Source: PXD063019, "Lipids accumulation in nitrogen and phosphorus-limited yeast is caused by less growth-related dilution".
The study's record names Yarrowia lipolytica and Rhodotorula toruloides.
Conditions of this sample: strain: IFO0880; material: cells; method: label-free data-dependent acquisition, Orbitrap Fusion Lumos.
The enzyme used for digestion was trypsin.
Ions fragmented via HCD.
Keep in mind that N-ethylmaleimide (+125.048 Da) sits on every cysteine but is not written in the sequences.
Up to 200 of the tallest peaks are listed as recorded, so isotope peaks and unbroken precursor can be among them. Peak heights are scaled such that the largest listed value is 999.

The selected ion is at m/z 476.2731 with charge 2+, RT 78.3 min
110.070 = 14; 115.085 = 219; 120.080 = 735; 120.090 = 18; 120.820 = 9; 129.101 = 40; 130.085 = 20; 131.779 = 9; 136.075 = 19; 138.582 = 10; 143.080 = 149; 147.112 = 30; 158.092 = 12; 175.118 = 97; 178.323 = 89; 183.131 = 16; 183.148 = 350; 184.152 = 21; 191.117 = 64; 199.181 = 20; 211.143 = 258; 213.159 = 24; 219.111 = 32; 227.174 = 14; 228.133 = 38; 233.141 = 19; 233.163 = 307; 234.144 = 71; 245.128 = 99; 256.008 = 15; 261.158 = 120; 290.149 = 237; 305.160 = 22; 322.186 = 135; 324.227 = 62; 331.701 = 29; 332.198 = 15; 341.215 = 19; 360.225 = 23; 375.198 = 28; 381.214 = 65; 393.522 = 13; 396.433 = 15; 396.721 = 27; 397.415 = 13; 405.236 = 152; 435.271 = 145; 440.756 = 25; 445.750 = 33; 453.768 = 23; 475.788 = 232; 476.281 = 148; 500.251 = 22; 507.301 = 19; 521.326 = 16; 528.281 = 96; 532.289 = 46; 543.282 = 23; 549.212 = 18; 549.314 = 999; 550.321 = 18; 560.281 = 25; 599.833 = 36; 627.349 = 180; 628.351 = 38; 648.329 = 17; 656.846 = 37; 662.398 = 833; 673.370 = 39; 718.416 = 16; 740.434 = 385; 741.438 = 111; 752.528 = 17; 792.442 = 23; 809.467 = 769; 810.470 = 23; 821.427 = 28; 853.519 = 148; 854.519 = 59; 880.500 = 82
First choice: AAFLNLFR - almost certain, 99%
Monoisotopic mass: 950.5338 Da
Error: -2.2 ppm
Intensity explained: 63%
Bond coverage: 7 of 7
Observed mass: 950.532 Da
Order not shown by the fragments: none
Identified fragments: 115.09: a2 | 120.08: imm(F) | 143.08: b2 | 158.09: y1-NH3 | 175.12: y1 | 191.12: internal AF-CO | 219.11: internal AF | 228.13: internal LN | 233.16: internal FL-CO | 261.16: internal FL | 290.15: b3 | 305.16: y2-NH3 | 322.19: y2 | 331.70: y5²⁺ | 332.20: internal AFL | 341.22: internal LNL | 396.72: y6-NH3²⁺ | 405.24: y6²⁺ | 435.27: y3 | 440.76: y7²⁺ | 500.25: b5-NH3 | 532.29: y4-NH3 | 549.31: y4 | 550.32: y4 iso1 | 662.40: y5 | 792.44: y6-NH3 | 809.47: y6 | 810.47: y6 iso1 | 880.50: y7